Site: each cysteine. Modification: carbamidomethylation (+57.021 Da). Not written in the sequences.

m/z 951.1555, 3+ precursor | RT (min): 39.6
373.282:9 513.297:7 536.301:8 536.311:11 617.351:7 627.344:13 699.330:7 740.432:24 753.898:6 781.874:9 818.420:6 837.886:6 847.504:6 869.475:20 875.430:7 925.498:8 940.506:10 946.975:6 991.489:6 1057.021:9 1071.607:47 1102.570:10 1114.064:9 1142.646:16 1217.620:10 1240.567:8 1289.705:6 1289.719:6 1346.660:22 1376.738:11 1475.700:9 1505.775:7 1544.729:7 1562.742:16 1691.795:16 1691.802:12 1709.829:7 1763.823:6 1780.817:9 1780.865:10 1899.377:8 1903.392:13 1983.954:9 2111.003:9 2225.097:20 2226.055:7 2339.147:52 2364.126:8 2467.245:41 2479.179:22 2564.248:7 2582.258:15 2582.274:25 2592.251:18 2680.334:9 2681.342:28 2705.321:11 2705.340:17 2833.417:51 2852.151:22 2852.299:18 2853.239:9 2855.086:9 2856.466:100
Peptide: GIVDKNIEAYNEESFAPQTKEDILK [very strong, 99%]
Modified residues: none
Theoretical neutral mass: 2850.4287 Da
Precursor error: +5.6 ppm
Matched intensity: 55%
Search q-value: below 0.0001
Protein's organism: Chryseobacterium nematophagum
Ion assignments:
373.282  y3
513.297  b5
536.301  y9^2
617.351  y5
627.344  b6
699.330  int. PQTKED
740.432  b7
781.874  b14^2
869.475  b8
940.506  b9
1071.607  y9
1142.646  y10
1217.620  b11
1289.705  y11
1346.660  b12
1376.738  y12
1475.700  b13
1505.775  y13
1544.729  b14-H2O
1562.742  b14
1691.795  b15-H2O
1709.829  b15
1763.823  b16-NH3
1780.817  b16
2225.097  y19
2339.147  y20
2364.126  b21
2467.245  y21
2479.179  b22
2564.248  y22-H2O
2582.258  y22
2592.251  b23
2681.342  y23
2705.340  b24

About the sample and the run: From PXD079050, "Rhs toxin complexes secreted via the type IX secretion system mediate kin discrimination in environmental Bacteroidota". Sample species: Chryseobacterium nematophagum. Sample conditions: material: culture supernatant (secreted proteins); time: overnight culture; extract: TCA precipitation. Digest: trypsin. Acquisition instrument: timsTOF HT.